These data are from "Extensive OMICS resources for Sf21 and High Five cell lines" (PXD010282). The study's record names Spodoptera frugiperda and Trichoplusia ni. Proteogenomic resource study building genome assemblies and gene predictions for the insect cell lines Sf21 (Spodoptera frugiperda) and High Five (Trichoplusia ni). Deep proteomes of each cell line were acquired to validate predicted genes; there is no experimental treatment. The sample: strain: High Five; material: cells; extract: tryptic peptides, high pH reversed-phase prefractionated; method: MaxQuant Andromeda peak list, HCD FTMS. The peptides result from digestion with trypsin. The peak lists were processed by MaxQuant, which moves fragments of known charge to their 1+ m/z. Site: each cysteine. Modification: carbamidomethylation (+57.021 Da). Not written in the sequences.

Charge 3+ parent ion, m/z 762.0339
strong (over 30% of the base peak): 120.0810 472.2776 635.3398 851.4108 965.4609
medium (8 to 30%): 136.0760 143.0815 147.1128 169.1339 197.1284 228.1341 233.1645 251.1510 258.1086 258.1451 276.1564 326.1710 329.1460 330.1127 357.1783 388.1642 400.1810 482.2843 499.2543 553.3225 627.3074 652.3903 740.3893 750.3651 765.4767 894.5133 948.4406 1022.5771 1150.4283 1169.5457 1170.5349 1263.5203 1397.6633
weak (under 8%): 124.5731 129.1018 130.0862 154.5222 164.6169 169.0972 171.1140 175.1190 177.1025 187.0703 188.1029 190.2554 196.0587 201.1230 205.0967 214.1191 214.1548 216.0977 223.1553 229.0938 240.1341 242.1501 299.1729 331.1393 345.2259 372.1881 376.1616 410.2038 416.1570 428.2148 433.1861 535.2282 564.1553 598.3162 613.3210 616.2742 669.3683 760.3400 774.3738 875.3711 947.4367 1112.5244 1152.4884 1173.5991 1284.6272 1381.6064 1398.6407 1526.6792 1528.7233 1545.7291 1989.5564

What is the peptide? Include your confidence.
AAADAVQIFGGNGFNTDYPVEK (99%)

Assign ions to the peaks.
120.0810: imm F; 129.1018: y1-H2O+; 130.0862: y1-NH3+; 136.0760: imm Y; 143.0815: b2+; 147.1128: y1+; 169.1339: PV-CO internal; 171.1140: AV internal; 177.1025: FG-CO internal; 187.0703: AD internal; 188.1029: NT-CO internal; 197.1284: PV internal; 205.0967: FG internal; 214.1191: b3+; 214.1548: QI-CO internal; 216.0977: NT internal; 228.1341: VQ internal; 229.0938: GGN internal; 242.1501: QI internal; 258.1086: AAD internal; 258.1451: y2-H2O+; 276.1564: y2+; 299.1729: AVQ internal; 326.1710: PVE internal; 329.1460: b4+; 357.1783: ADAV internal; 372.1881: a5+; 376.1616: FGGN internal; 400.1810: b5+; 433.1861: NGFN internal; 472.2776: y4+; 499.2543: b6+; 627.3074: b7+; 635.3398: y5+; 740.3893: b8+; 750.3651: y6+; 851.4108: y7+; 947.4367: y8-H2O+; 948.4406: y8-NH3+; 965.4609: y8+; 1112.5244: y9+; 1169.5457: y10+; 1526.6792: y14-H2O+

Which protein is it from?
Medium-chain specific acyl-CoA dehydrogenase, mitochondrial (LOC113507884, A0A7E5X1R8, Trichoplusia ni), residues 368 to 389.